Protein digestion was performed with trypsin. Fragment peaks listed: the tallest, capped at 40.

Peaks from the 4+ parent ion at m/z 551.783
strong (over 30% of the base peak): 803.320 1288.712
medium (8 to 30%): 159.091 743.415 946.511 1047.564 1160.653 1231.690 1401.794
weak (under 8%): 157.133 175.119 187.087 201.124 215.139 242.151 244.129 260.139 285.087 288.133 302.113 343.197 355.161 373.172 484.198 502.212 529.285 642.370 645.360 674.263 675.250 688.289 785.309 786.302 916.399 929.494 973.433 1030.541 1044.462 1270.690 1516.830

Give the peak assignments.
175.119 is y1, 1047.564 is y8, 1160.653 is y9, 1231.690 is y10, 1288.712 is y11, 1401.794 is y12, 1516.830 is y13, 244.129 is b2, 373.172 is b3, 187.087 is b3^2, 502.212 is b4, 688.289 is b5, 803.320 is b6, 916.399 is b7, 973.433 is b8, 1044.462 is b9, 529.285 is y4-17, 642.370 is y5-17, 743.415 is y6-17, 929.494 is y7-17, 1030.541 is y8-17, 1270.690 is y11-18, 355.161 is b3-18, 785.309 is b6-18, 215.139 is internal IT, 242.151 is internal IGA, 260.139 is internal TW-28, 288.133 is internal TW, 302.113 is internal WD, 343.197 is internal GAIT, 159.091 is Imm-W

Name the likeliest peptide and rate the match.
{"KDEEWDIGAITWTLTNRR": "99%"}